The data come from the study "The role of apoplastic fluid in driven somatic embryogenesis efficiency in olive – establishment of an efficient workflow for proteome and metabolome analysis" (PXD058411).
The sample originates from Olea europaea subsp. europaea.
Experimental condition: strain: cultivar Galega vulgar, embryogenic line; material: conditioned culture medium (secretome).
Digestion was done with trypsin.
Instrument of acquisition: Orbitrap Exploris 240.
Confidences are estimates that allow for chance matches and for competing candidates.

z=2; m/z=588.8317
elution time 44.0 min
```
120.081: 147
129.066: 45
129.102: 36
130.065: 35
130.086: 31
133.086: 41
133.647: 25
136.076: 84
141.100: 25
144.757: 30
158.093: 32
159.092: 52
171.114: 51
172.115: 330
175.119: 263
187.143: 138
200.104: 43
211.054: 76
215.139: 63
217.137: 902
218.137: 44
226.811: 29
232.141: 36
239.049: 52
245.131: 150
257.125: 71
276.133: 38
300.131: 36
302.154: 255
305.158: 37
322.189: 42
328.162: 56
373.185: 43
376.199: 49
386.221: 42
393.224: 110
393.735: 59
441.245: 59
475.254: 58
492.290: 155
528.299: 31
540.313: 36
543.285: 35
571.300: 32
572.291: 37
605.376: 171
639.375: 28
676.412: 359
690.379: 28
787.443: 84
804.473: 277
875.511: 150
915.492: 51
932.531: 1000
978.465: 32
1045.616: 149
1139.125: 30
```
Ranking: {"MLGAQALVAFR": "99%"}
PTMs: none
Chemical formula: C53H89N15O13S
Monoisotopic mass: 1175.6485 Da
Error: +0.3 ppm
Measured neutral mass: 1175.649 Da
Residues the ladder does not order: none
Annotated peaks:
```
120.081: 147 = immonium F
129.066: 45 = internal-GA
129.102: 36 = unassigned
130.065: 35 = unassigned
130.086: 31 = unassigned
133.086: 41 = unassigned
133.647: 25 = unassigned
136.076: 84 = unassigned
141.100: 25 = unassigned
144.757: 30 = unassigned
158.093: 32 = y1-NH3
159.092: 52 = unassigned
171.114: 51 = internal-LG
172.115: 330 = unassigned
175.119: 263 = y1
187.143: 138 = unassigned
200.104: 43 = internal-AQ
211.054: 76 = unassigned
215.139: 63 = unassigned
217.137: 902 = a2
218.137: 44 = unassigned
226.811: 29 = unassigned
232.141: 36 = unassigned
239.049: 52 = unassigned
245.131: 150 = b2
257.125: 71 = internal-GAQ
276.133: 38 = unassigned
300.131: 36 = unassigned
302.154: 255 = b3
305.158: 37 = y2-NH3
322.189: 42 = y2
328.162: 56 = internal-GAQA
373.185: 43 = b4
376.199: 49 = y3-NH3
386.221: 42 = unassigned
393.224: 110 = y3
393.735: 59 = unassigned
441.245: 59 = unassigned
475.254: 58 = unassigned
492.290: 155 = y4
528.299: 31 = unassigned
540.313: 36 = unassigned
543.285: 35 = unassigned
571.300: 32 = unassigned
572.291: 37 = b6
605.376: 171 = y5
639.375: 28 = unassigned
676.412: 359 = y6
690.379: 28 = unassigned
787.443: 84 = y7-NH3
804.473: 277 = y7
875.511: 150 = y8
915.492: 51 = y9-NH3
932.531: 1000 = y9
978.465: 32 = unassigned
1045.616: 149 = y10
1139.125: 30 = unassigned
```